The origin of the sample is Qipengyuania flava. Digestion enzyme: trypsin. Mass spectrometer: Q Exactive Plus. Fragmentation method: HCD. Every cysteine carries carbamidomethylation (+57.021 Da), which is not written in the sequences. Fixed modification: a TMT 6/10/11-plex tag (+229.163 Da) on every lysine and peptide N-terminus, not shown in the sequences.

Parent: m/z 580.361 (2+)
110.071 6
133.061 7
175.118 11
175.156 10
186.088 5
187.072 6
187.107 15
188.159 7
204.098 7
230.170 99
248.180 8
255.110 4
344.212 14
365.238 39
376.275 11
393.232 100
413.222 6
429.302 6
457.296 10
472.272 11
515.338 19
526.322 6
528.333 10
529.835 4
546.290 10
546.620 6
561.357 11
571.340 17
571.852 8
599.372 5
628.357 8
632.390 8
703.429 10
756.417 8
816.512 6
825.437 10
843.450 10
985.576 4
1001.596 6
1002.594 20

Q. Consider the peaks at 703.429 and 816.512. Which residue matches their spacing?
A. Spacing 113.083 -> leucine or isoleucine (L/I), residue mass 113.084.

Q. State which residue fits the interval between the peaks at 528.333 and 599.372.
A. The gap comes to 71.039. The residue that fits is alanine (A), residue mass 71.037.

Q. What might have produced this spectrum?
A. NLAAGQK [0.99]

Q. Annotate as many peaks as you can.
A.
tag ion: 230.17
b1: 344.21
y1: 376.28
a2: 429.30
b2: 457.30
b3: 528.33
y3: 561.36
prec-NH3++: 571.85
b4: 599.37
y4: 632.39
y5: 703.43
y6: 816.51